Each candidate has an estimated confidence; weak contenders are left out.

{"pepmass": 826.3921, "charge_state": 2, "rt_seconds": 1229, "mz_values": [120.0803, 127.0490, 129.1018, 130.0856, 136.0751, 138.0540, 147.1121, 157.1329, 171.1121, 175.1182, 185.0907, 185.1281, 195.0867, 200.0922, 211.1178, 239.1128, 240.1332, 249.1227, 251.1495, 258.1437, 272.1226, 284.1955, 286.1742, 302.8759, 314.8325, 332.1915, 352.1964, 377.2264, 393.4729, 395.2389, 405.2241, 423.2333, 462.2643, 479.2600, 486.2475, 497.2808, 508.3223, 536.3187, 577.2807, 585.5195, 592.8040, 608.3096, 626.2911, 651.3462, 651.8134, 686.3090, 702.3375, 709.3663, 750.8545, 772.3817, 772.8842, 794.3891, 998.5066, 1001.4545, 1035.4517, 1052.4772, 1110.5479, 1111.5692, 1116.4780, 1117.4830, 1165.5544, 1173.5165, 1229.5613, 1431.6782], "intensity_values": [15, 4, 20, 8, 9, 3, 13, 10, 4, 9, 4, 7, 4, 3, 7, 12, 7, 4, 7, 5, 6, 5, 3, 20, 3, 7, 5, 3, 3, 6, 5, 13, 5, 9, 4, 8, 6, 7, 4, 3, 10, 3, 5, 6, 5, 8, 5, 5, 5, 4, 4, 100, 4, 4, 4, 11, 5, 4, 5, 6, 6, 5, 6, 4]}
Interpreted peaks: 147.1121 y1 | 332.1915 y3 | 479.2600 y4 | 626.2911 y5 | 1001.4545 y8 | 1116.4780 y9 | 1229.5613 y10 | 185.1281 b2 | 286.1742 b3 | 423.2333 b4 | 536.3187 b5 | 651.3462 b6 | 1173.5165 b10 | 129.1018 y1-18 | 130.0856 y1-17 | 258.1437 y2-17 | 709.3663 y6-64 | 1052.4772 y9-64 | 1165.5544 y10-64 | 405.2241 b4-18 | 157.1329 a2 | 395.2389 a4 | 508.3223 a5 | 352.1964 internal ITH | 120.0803 imm F | 1117.4830 y9 isotope
Top hit: AITHLN(+0.98)NNFM(+15.99)FGQK (firm)
PTMs: deamidation on N6 and oxidation on M10; Molecular formula: C73H110N20O22S; Theoretical neutral mass: 1650.7824 Da; Matched intensity: 39%; Backbone bonds with an ion: 9 of 13; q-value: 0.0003; Protein: Heterogeneous nuclear ribonucleoprotein L (Hnrnpl, Q8R081); Position in protein: 432-445; Organism: Mus musculus; Observed mass: 1650.770 Da; Residues the ladder does not order: A1-I2, N7-F9, G12-Q13

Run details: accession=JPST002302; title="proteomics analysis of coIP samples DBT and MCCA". Species of origin: Mus musculus. Proteins were digested with trypsin. Spectra from Q Exactive, fragmentation method HCD.